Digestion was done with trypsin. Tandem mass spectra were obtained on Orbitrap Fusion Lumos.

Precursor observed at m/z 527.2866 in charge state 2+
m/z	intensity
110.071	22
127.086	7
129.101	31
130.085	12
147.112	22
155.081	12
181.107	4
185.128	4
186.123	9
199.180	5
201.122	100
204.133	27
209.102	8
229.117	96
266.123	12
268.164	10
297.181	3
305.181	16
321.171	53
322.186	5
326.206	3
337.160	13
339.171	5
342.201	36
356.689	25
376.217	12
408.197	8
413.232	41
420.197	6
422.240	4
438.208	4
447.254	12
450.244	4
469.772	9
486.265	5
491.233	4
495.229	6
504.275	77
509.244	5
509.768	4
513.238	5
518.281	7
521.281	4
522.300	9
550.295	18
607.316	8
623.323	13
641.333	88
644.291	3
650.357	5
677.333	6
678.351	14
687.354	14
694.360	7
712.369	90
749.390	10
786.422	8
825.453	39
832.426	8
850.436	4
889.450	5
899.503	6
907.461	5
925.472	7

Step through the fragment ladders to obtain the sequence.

Neutral precursor mass: 1052.559 Da, from m/z 527.2866 at charge 2+.

From a start of water plus a proton (19.018), the y ions read from the C-terminal end:
y1 147.112: +128.094 = K
y2 204.133: +57.021 = G
y3 305.181: +101.048 = T
y4 376.217: +71.036 = A
y5 447.254: +71.037 = A
y6 504.275: +57.021 = G
y7 641.333: +137.058 = H
y8 712.369: +71.036 = A
y9 825.453: +113.084 = L/I
End of the y ladder to MH+: 228.11 = a gap that fits D + L/I, or E + V, or M + P (order open)

b series | from N-terminus | start H+ (1.007):
b2 229.117: +228.110 = a gap that fits D + L/I, or E + V, or M + P (order open)
b3 342.201: +113.084 = L/I
b5 550.295: +208.094 = a gap that fits A + H (order open)
b6 607.316: +57.021 = G
b7 678.351: +71.035 = A
b8 749.390: +71.039 = A
b9 850.436: +101.046 = T
b10 907.461: +57.025 = G
MH+ less water exceeds the last b ion by 128.09, corresponding to K

That gives {228.110}LAHGAATGK; these steps do not settle the rest. L stands for leucine or isoleucine, which have the same mass.

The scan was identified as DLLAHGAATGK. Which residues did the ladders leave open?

DL weighs 228.111, for the gap of 228.110.
The peptide's calculated mass is 1052.561 Da.

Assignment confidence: 99%
Ions assigned:
y1: 147.112
y2: 204.133
y3: 305.181
y4: 376.217
y5: 447.254
y6: 504.275
y7: 641.333
y7++: 321.171
y8: 712.369
y8++: 356.689
y9: 825.453
y10++: 469.772
b2: 229.117
b3: 342.201
b5: 550.295
b6: 607.316
b7: 678.351
b8: 749.390
b9: 850.436
b10: 907.461
y1-H2O: 129.101
y1-NH3: 130.085
y2-H2O: 186.123
y6-H2O: 486.265
y7-H2O: 623.323
y8-H2O: 694.360
b9-H2O: 832.426
b10-H2O: 889.450
a2: 201.122
a5: 522.300
a7: 650.357
prec-H2O++: 518.281
int AH-CO: 181.107
int LA: 185.128
int AH: 209.102
int AHG: 266.123
int LAH: 322.186
int AHGA: 337.160
imm H: 110.071